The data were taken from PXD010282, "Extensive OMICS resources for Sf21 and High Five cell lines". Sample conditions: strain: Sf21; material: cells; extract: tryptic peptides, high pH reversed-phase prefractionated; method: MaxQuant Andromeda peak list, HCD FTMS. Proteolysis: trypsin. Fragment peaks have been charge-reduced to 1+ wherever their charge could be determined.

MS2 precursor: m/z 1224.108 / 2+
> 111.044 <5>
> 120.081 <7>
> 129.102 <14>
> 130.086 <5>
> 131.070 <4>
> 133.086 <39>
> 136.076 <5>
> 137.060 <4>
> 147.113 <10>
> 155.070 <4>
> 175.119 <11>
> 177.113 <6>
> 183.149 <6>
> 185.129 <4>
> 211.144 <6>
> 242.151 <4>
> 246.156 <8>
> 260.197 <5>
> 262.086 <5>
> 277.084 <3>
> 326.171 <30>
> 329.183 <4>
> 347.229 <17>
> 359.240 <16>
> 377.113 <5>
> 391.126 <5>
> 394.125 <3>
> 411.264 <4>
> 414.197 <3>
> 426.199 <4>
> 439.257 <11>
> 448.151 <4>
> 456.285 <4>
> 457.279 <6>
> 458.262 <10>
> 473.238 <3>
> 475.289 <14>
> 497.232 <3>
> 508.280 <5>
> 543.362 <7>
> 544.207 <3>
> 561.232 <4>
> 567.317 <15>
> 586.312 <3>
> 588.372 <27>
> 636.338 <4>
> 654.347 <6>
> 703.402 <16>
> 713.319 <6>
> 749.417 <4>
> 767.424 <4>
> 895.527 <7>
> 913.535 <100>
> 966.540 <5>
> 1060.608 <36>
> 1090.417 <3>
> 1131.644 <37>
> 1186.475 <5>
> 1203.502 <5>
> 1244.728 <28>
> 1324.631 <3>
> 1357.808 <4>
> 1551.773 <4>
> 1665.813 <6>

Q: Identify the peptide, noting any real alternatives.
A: LADNM[+15.9949]ENGDNIIAFPLDLQSLK
Reliability: 99%

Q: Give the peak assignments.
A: 120.081 = Imm-F, 129.102 = y1-18, 130.086 = y1-17, 147.113 = y1, 183.149 = internal PL-28, 185.129 = b2, 211.144 = internal PL, 242.151 = internal LQ, 260.197 = y2, 262.086 = internal NM[+15.9949], 277.084 = internal M[+15.9949]E, 326.171 = internal PLD, 329.183 = internal LQS, 347.229 = y3, 377.113 = internal DNM[+15.9949], 391.126 = internal NM[+15.9949]E, 414.197 = b4, 439.257 = internal PLDL, 448.151 = internal ADNM[+15.9949], 457.279 = y4-18, 458.262 = y4-17, 473.238 = internal FPLD, 475.289 = y4, 544.207 = b5-17, 561.232 = b5, 567.317 = internal PLDLQ, 588.372 = y5, 654.347 = internal PLDLQS, 703.402 = y6, 895.527 = y8-18, 913.535 = y8, 1060.608 = y9, 1090.417 = b10, 1131.644 = y10, 1186.475 = b11-17, 1203.502 = b11, 1244.728 = y11, 1357.808 = y12

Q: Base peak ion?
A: Identity of m/z 913.535: y8 - the last 8 residues (PLDLQSLK), charge 1+.